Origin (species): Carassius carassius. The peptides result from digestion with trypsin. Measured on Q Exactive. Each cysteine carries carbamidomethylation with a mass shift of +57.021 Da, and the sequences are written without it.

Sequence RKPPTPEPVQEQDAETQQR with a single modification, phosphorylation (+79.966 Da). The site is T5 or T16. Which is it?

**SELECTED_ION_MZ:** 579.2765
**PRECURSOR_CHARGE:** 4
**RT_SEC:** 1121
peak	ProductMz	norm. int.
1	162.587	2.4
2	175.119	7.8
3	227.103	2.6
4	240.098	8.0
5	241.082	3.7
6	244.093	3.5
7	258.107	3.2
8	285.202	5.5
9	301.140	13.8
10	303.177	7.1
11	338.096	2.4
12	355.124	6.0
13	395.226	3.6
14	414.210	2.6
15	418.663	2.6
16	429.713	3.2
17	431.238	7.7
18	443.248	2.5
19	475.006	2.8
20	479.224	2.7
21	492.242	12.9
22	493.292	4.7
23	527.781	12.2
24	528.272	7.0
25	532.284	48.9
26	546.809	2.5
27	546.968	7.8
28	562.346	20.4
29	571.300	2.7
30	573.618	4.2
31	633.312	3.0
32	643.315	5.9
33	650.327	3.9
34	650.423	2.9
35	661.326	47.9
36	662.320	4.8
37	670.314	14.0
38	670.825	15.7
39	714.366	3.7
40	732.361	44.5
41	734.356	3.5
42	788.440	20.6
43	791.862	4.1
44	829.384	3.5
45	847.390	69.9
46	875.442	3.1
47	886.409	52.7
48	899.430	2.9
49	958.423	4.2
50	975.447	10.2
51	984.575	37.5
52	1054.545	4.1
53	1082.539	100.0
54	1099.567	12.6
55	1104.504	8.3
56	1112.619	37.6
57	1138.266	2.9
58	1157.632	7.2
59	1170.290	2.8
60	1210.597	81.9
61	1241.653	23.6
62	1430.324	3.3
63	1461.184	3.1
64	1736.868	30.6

The signal assigned to y7+ at 847.390, b9+ at 1082.539 and b10+ at 1210.597 is compatible with T5 and not with T16. The residue carrying it is T5: RKPPT[Phospho]PEPVQEQDAETQQR.

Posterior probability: 99%
Labelled peaks:
175.119 y1+
303.177 y2+
431.238 y3+
532.284 y4+
661.326 y5+
732.361 y6+
847.390 y7+
975.447 y8+
1104.504 y9+
285.202 b2+
886.409 b7+
492.242 b8++
1082.539 b9+
1210.597 b10+
670.314 b11++
734.356 b12++
791.862 b13++
414.210 y3-NH3+
643.315 y5-H2O+
829.384 y7-H2O+
958.423 y8-NH3+
479.224 y8-H2O++
562.346 b5-H3PO4+
788.440 b7-H3PO4+
443.248 b8-H3PO4++
984.575 b9-H3PO4+
1112.619 b10-H3PO4+
1241.653 b11-H3PO4+
1054.545 a9+
227.103 int. PE
240.098 int. QE-H2O
244.093 int. QD
258.107 int. QE